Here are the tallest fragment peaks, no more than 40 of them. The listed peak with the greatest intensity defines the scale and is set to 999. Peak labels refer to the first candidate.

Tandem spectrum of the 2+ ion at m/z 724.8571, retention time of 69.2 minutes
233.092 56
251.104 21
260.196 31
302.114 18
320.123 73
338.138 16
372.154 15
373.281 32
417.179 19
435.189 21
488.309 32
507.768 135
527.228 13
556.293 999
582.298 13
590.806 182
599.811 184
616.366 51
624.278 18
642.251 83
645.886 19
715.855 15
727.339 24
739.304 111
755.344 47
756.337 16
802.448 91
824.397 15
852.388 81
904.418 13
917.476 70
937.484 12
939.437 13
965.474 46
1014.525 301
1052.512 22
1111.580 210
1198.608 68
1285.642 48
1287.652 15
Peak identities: 233.092 = b_2-H2O+, 251.104 = b_2+, 260.196 = y_2+, 302.114 = internal DW, 320.123 = b_3-H2O+, 338.138 = b_3+, 373.281 = y_3+, 417.179 = b_4-H2O+, 435.189 = b_4+, 488.309 = y_4+, 507.768 = y_8++, 527.228 = internal PDWQ, 556.293 = y_9++, 590.806 = y_10-H2O++, 599.811 = y_10++, 616.366 = y_5+, 624.278 = internal PPDWQ, 642.251 = internal PDWQD, 715.855 = precursor-H2O++, 739.304 = internal PPDWQD, 802.448 = y_6+, 917.476 = y_7+, 1014.525 = y_8+, 1111.580 = y_9+, 1198.608 = y_10+, 1285.642 = y_11+
Suggested sequence: YSSPPDWQDILK [0.99]
Theoretical neutral mass: 1447.6983 Da
Backbone bonds with an ion: 10 of 11

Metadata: Sample origin: Adineta vaga. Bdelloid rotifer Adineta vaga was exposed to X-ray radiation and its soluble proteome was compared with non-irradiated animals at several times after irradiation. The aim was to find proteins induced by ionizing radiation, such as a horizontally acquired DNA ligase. Sample details: material: whole animal soluble protein extract. Proteolysis: trypsin. The instrument used was timsTOF Pro.